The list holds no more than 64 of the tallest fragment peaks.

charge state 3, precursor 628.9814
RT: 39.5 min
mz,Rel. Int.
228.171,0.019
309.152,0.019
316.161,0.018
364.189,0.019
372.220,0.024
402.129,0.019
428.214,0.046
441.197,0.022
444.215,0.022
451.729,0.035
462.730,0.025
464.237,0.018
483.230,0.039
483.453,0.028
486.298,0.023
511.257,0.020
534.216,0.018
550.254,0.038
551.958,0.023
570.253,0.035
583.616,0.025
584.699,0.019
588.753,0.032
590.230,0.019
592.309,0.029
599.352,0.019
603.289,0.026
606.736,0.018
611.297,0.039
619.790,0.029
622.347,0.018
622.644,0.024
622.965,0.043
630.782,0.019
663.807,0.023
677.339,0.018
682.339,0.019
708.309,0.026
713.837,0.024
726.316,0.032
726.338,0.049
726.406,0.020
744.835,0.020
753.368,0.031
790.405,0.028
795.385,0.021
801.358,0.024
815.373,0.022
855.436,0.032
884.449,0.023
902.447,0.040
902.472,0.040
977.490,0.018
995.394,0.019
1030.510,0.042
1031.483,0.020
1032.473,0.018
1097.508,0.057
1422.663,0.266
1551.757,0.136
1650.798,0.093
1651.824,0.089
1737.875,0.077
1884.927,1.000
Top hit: FSVKPVENEKDTFESK selected as M+1 (low); or FSVKPVEN(deam)EKDTFESK (very low)
Annotation, taking the likeliest candidate: 611.297 is y5, 726.338 is y6, 1097.508 is y9, 1422.663 is y12, 1030.510 is b9, 1650.798 is b14, 708.309 is y6-H2O, 483.230 is y8-H2O^2+, 316.161 is b3-H2O, 884.449 is b8-NH3, 622.644 is prec-H2O^3+, 622.965 is prec-NH3^3+

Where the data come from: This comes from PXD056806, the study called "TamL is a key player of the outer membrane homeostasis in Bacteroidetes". The sample material stems from Flavobacterium johnsoniae. The sample: medium: CYE medium. The proteins were cleaved with trypsin. The experiment used timsTOF Pro as its mass spectrometer.